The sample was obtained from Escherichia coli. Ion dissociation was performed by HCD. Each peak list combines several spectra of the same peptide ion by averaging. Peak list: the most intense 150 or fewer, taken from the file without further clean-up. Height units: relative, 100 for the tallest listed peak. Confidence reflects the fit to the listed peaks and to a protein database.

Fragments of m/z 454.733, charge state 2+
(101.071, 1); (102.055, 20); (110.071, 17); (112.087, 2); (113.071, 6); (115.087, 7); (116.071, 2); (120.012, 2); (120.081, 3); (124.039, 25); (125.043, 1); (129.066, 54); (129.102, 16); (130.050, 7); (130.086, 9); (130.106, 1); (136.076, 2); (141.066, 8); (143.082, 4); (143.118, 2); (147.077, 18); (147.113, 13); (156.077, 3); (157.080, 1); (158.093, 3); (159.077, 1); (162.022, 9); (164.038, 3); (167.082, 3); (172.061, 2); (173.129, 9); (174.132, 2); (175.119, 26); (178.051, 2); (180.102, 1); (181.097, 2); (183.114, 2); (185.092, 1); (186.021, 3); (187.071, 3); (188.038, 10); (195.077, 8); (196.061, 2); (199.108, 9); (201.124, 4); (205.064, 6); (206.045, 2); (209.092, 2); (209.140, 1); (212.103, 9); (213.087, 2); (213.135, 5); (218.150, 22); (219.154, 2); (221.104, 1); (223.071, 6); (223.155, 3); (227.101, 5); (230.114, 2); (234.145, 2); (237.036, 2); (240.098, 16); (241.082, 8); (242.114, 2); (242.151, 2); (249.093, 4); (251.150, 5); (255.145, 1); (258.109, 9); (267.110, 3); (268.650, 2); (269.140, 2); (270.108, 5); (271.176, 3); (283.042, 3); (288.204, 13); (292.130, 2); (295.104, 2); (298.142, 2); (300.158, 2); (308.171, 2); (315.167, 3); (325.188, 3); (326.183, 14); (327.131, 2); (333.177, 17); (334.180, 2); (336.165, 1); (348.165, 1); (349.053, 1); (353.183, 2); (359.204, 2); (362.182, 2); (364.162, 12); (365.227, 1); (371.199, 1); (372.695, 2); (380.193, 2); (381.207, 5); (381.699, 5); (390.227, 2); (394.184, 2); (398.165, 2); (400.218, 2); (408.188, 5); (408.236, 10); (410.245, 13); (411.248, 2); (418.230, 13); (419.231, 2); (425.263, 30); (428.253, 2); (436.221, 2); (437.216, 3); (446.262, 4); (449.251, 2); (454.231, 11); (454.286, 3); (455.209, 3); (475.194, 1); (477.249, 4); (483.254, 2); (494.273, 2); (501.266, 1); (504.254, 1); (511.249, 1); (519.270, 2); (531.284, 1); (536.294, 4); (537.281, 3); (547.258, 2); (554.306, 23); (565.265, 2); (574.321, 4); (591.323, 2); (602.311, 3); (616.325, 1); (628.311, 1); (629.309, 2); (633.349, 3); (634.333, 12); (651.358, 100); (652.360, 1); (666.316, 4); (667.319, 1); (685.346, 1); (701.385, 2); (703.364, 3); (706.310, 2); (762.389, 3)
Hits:
- EQPEHLR, high
Calculated mass: 907.4512 Da
Matched intensity: 44%
Protein's organism: Escherichia coli
Residues whose order the peaks leave open: E1-Q2
Annotated peaks: immonium Q = 101.071, a1 = 102.055, immonium H = 110.071, immonium R-NH3 = 112.087, y1-NH3 = 158.093, y1 = 175.119, int PE-CO = 199.108, int PE-H2O = 209.092, int HL-CO = 223.155, int PE = 227.101, a2 = 230.114, b2-H2O = 240.098, b2-NH3 = 241.082, int HL = 251.150, b2 = 258.109, int EH = 267.110, y4-H2O 2+ = 268.650, y4-NH3 2+ = 269.140, y2-NH3 = 271.176, y2 = 288.204, y5 2+ = 326.183, int EHL-H2O = 362.182, int PEH = 364.162, int EHL = 380.193, y6-H2O 2+ = 381.207, y6-NH3 2+ = 381.699, y3-NH3 = 408.236, y3 = 425.263, int PEHL = 477.249, y4-H2O = 536.294, y4-NH3 = 537.281, y4 = 554.306, y5-H2O = 633.349, y5-NH3 = 634.333, y5 = 651.358, y5 M+1 = 652.360, y6-NH3 = 762.389